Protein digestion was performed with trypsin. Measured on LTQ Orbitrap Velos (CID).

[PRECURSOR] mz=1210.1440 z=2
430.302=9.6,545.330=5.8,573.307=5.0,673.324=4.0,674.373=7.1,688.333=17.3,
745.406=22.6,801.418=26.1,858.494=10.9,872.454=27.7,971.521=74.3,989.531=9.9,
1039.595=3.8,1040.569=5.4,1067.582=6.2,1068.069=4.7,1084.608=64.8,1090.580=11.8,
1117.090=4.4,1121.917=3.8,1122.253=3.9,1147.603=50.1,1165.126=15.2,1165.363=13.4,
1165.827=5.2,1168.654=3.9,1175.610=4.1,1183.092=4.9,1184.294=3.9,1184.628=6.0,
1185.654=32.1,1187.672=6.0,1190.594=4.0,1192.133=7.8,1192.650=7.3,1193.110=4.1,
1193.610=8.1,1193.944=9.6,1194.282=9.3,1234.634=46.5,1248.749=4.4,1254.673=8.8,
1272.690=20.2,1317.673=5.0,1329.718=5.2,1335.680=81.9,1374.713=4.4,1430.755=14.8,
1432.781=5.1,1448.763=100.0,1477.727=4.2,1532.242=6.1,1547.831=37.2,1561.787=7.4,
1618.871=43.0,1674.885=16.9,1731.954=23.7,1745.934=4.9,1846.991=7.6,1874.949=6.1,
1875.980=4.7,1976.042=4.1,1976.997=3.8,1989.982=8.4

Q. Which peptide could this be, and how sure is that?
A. KAMLEDIAVLTSGTMIAEDLGLK
Estimated confidence: firm

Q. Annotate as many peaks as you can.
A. 430.30 y4, 545.33 y5 +D, 674.37 y6 +E, 745.41 y7 +A, 858.49 y8 +I, 989.53 y9 +M, 1090.58 y10 +T, 1147.60 y11 +G, 1234.63 y12 +S, 1335.68 y13 +T, 1448.76 y14 +L, 1547.83 y15 +V, 1618.87 y16 +A, 1731.95 y17 +I, 1846.99 y18 +D, 1976.04 y19 +E, 573.31 b5, 688.33 b6 +D, 801.42 b7 +I, 872.45 b8 +A, 971.52 b9 +V, 1084.61 b10 +L, 1185.65 b11 +T, 1272.69 b12 +S, 1329.72 b13 +G, 1430.76 b14 +T, 1561.79 b15 +M, 1674.89 b16 +I, 1874.95 b18 +AE, 1989.98 b19 +D, 1317.67 y13-H2O, 1067.58 b10-NH3, 1254.67 b12-H2O

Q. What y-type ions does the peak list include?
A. y4, y5, y6, y7, y8, y9, y10, y11, y12, y13, y14, y15, y16, y17, y18 and y19.

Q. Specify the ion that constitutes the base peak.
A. That's y14 at m/z 1448.763, in other words the last 14 residues (LTSGTMIAEDLGLK), charge 1+.